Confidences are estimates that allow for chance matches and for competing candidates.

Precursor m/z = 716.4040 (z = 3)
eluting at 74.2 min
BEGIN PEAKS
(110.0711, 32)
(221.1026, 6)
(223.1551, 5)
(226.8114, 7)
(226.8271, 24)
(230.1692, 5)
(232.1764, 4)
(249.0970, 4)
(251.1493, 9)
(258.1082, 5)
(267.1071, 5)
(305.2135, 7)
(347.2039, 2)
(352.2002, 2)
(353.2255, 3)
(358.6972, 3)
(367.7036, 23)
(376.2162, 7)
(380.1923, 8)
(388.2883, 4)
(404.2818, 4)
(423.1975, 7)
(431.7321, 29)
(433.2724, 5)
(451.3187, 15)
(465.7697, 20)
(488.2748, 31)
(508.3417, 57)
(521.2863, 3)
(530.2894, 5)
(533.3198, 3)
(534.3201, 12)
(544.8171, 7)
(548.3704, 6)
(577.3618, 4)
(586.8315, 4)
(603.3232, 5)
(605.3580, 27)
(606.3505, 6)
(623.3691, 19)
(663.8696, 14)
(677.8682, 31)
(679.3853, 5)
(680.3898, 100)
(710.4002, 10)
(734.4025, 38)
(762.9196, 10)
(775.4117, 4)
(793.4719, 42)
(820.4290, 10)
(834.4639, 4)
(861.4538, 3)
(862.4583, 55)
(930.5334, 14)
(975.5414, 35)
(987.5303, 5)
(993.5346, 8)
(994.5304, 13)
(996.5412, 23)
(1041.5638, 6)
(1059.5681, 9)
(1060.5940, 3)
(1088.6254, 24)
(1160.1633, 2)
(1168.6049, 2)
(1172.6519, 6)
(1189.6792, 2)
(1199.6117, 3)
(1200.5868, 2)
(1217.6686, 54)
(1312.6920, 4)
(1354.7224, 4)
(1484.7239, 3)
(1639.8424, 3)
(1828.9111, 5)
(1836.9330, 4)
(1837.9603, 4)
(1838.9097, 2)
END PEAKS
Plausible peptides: {"(tmtpro)-GATAEQLLEHLGN(deam)GK(tmtpro)": "firm"}
Modifications: a TMTpro tag on the N-terminus, deamidation on N13 and a TMTpro tag on K15
Formula: C81[13C]14H157N21[15N]4O30
Calculated mass: 2146.1879 Da
Error: +1.0 ppm
Matched intensity: 71%
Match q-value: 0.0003
Peak annotations: 451.3187 y1 | 508.3417 y2 | 623.3691 y3 | 680.3898 y4 | 793.4719 y5 | 930.5334 y6 | 465.7697 y6^2+ | 1059.5681 y7 | 530.2894 y7^2+ | 1172.6519 y8 | 586.8315 y8^2+ | 433.2724 b2 | 534.3201 b3 | 605.3580 b4 | 734.4025 b5 | 862.4583 b6 | 975.5414 b7 | 1088.6254 b8 | 1217.6686 b9 | 1354.7224 b10 | 677.8682 b10^2+ | 762.9196 b12^2+ | 1639.8424 b13 | 820.4290 b13^2+ | 1041.5638 y7-18 | 521.2863 y7-18^2+ | 577.3618 a4 | 834.4639 a6 | 1189.6792 a9 | 710.4002 precursor-18^3+ | 223.1551 int(HL-28) | 249.0970 int(EH-18) | 251.1493 int(HL) | 258.1082 int(EQ) | 267.1071 int(EH) | 380.1923 int(LEH) | 423.1975 int(HLGN(deam)) | 110.0711 Imm-H | 305.2135 tag ion

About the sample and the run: Digest: trypsin. Mass spectrometer: Orbitrap Fusion Lumos.